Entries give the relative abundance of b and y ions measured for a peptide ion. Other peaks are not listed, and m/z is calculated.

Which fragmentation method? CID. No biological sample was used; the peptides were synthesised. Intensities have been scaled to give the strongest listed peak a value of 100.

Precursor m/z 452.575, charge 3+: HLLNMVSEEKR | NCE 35
152.1106  1 = y2²⁺ / 175.1190  7 = y1 / 216.6319  5 = y3²⁺ / 251.1503  15 = b2 / 303.2139  9 = y2 / 305.1625  2 = b5²⁺ / 324.6692  22 = y5²⁺ / 354.6967  6 = b6²⁺ /
364.2343  2 = b3 / 374.2034  8 = y6²⁺ / 398.2127  9 = b7²⁺ / 432.2565  16 = y3 / 439.7237  8 = y7²⁺ / 478.2773  34 = b4 / 496.7451  6 = y8²⁺ / 527.2553  1 = b9²⁺ /
553.2872  37 = y9²⁺ / 561.2991  19 = y4 / 591.3028  3 = b10²⁺ / 609.3177  97 = b5 / 609.8292  97 = y10²⁺ / 648.3311  100 = y5 / 708.3862  11 = b6 / 747.3995  6 = y6 /
795.4182  2 = b7 / 878.4400  1 = y7 / 924.4608  2 = b8 / 992.4830  1 = y8 / 1053.5034  2 = b9

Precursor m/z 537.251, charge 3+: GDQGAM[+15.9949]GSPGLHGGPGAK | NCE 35
173.0557  2 = b2 / 218.1499  1 = y2 / 275.1714  1 = y3 / 301.1143  6 = b3 / 312.1666  3 = y7²⁺ / 358.1357  3 = b4 / 368.7086  1 = y8²⁺ / 372.2242  1 = y4 /
397.2194  1 = y9²⁺ / 429.1729  7 = b5 / 429.2456  7 = y5 / 445.7458  29 = y10²⁺ / 486.2671  4 = y6 / 489.2618  6 = y11²⁺ / 517.7725  47 = y12²⁺ / 562.7431  1 = b12²⁺ /
576.2083  5 = b6 / 591.2538  54 = b13²⁺ / 591.2902  54 = y13²⁺ / 619.7646  1 = b14²⁺ / 623.3260  7 = y7 / 626.8088  28 = y14²⁺ / 633.2297  2 = b7 / 655.3195  100 = y15²⁺ /
668.2910  1 = b15²⁺ / 719.3488  8 = y16²⁺ / 720.2617  8 = b8 / 732.3203  1 = b17²⁺ / 736.4100  1 = y8 / 793.4315  2 = y9 / 817.3145  1 = b9 / 874.3359  1 = b10 /
890.4843  8 = y10 / 977.5163  1 = y11 / 987.4200  1 = b11 / 1034.5377  1 = y12 / 1181.5004  1 = b13 / 1181.5731  1 = y13

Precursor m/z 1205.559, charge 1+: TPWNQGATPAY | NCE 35
350.1711  4 = y3 / 385.1870  3 = b3 / 451.2187  6 = y4 / 499.2299  8 = b4 / 522.2559  1 = y5 / 579.2773  2 = y6 / 627.2885  28 = b5 / 684.3100  7 = b6 /
707.3359  15 = y7 / 755.3471  20 = b7 / 821.3788  100 = y8 / 856.3948  87 = b8 / 953.4476  3 = b9 / 1007.4581  47 = y9 / 1024.4846  38 = b10 / 1104.5109  5 = y10

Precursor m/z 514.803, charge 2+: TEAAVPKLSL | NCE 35
219.1339  2 = y2 / 231.0975  28 = b2 / 279.1865  1 = y5²⁺ / 302.1347  18 = b3 / 332.2180  1 = y3 / 349.1976  1 = b7²⁺ / 373.1718  16 = b4 / 399.7578  1 = y8²⁺ /
405.7396  1 = b8²⁺ / 449.2556  4 = b9²⁺ / 460.3130  1 = y4 / 464.2791  1 = y9²⁺ / 472.2402  42 = b5 / 557.3657  100 = y5 / 569.2930  1 = b6 / 656.4341  26 = y6 /
697.3879  1 = b7 / 727.4713  20 = y7 / 798.5084  57 = y8 / 810.4720  4 = b8 / 897.5040  5 = b9 / 927.5510  1 = y9

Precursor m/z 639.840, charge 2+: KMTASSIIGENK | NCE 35
260.1427  6 = b2 / 261.1557  21 = y2 / 337.1976  4 = y6²⁺ / 360.1915  2 = b7²⁺ / 361.1904  6 = b3 / 390.1983  3 = y3 / 424.2296  3 = y8²⁺ / 432.2275  14 = b4 /
445.2442  1 = b9²⁺ / 447.2198  31 = y4 / 510.2720  7 = y10²⁺ / 519.2595  10 = b5 / 560.3038  22 = y5 / 606.2916  14 = b6 / 673.3879  9 = y6 / 719.3756  15 = b7 /
760.4199  24 = y7 / 832.4597  30 = b8 / 847.4520  28 = y8 / 889.4811  8 = b9 / 918.4891  23 = y9 / 1018.5237  39 = b10 / 1019.5367  100 = y10 / 1132.5667  14 = b11 /
1150.5773  61 = y11